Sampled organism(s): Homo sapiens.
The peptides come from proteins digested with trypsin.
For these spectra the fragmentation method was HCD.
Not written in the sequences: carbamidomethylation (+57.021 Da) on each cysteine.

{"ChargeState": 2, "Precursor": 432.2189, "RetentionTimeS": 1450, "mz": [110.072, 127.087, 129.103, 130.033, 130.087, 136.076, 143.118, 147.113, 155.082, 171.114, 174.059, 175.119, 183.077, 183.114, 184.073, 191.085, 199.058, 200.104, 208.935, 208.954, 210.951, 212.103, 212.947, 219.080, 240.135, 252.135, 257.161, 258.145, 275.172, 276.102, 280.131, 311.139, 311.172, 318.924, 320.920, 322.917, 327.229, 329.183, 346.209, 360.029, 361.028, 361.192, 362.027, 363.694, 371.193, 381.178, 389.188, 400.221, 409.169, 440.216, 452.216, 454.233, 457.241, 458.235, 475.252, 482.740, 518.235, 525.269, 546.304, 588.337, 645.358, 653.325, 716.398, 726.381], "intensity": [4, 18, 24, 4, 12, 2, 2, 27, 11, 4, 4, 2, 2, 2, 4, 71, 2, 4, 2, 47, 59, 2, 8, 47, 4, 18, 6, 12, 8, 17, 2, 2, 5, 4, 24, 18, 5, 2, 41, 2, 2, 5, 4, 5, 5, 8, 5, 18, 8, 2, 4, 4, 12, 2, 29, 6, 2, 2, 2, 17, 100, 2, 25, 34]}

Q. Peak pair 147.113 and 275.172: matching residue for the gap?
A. It works out to 128.059, which fits glutamine (Q) (residue mass 128.059).

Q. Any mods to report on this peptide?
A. Yes, it carries oxidation on M1.

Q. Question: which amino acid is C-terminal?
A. Lysine, i.e. K.

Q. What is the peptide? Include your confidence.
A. M(ox)AGLEAQK
Confidence: confident
Runners-up: -

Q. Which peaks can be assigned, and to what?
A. 645.358 [y6], 191.085 [a2], 219.080 [b2], 346.209 [y3], 475.252 [y4], 147.113 [y1], 716.398 [y7], 129.103 [y1-H2O], 400.221 [p-CH4SO++], 588.337 [y5], 276.102 [b3], 130.087 [y1-NH3], 258.145 [y2-NH3], 457.241 [y4-H2O], 155.082 [b2-CH4SO], 275.172 [y2], 257.161 [y2-H2O], 361.192 [a4], 389.188 [b4], 371.193 [internal-AGLE], 454.233 [b5-CH4SO], 171.114 [internal-GL], 200.104 [internal-AQ], 653.325 [b7-CH4SO], 525.269 [b6-CH4SO], 518.235 [b5], 212.103 [b3-CH4SO], 143.118 [internal-GL-CO], 329.183 [y3-NH3]

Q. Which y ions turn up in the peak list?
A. y1, y2, y3, y4, y5, y6 and y7.

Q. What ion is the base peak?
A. Ion: y6. m/z: 645.358. Corresponds to the last 6 residues (GLEAQK), charge 1+.

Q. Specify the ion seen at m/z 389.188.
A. The peak at m/z 389.188 is b4: the first 4 residues (MAGL), charge 1+.

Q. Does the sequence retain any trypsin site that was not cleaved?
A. Missed sites: 0.